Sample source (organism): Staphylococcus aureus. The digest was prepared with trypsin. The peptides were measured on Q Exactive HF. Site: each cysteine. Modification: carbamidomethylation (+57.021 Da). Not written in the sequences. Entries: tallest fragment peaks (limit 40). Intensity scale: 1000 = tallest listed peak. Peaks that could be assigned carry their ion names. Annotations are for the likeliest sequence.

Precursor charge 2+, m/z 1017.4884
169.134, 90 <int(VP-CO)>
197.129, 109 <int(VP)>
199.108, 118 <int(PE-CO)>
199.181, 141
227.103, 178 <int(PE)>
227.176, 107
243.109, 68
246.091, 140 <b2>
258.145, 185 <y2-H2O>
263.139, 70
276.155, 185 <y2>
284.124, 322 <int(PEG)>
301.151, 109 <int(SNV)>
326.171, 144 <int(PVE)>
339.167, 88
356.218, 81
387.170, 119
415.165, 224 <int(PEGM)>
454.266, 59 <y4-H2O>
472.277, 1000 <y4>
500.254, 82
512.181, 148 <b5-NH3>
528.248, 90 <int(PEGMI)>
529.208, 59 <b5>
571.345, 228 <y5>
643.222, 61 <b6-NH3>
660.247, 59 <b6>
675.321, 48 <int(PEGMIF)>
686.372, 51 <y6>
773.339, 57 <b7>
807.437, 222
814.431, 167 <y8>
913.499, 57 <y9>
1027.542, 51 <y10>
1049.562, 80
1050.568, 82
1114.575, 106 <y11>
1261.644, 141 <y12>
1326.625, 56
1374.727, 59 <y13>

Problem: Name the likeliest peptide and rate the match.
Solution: MNPEGMIFSNVGADVPVEK (99%)

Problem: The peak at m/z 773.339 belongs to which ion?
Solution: m/z: 773.339 | Ion: b7 | Description: the first 7 residues (MNPEGMI), charge 1+

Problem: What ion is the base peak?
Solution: It is y4 at m/z 472.277: the last 4 residues (PVEK), charge 1+.

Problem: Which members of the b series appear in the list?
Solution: b2, b5, b6 and b7.

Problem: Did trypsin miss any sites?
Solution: No missed sites.